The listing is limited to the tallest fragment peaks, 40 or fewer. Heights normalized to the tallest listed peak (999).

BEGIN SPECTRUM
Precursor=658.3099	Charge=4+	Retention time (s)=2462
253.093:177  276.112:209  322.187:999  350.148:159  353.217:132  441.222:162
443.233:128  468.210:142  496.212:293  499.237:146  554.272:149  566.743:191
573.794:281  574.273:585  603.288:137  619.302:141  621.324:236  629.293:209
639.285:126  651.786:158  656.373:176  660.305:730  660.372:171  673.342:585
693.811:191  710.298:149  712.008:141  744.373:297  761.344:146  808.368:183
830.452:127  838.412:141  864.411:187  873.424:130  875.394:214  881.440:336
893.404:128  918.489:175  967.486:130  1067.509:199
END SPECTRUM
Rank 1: FPDHPDIATLHDNFEHAVHDFR (90%)
Molecular formula: C119H164N34O35
Precursor error: +0.3 ppm
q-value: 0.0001
Neutral mass: 2629.210 Da
Residues whose order the peaks leave open: F1-H4, P5-A8, T9-L10, D12-E15, H19-D20, F21-R22
What each peak is: 253.093 int DH; 322.187 y2; 350.148 int PDH; 441.222 y7²⁺; 554.272 b10²⁺; 574.273 y4; 673.342 y5; 693.811 y11²⁺; 712.008 y18³⁺; 744.373 y6; 864.411 y7-NH3; 875.394 b15²⁺; 881.440 y7; 893.404 b8; 1067.509 y18²⁺

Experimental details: The sample originates from Arabidopsis thaliana. Sample conditions: extract: IgG bead affinity purification, in-gel tryptic digest. Proteins were cut into peptides with trypsin. The instrument in this experiment was maXis.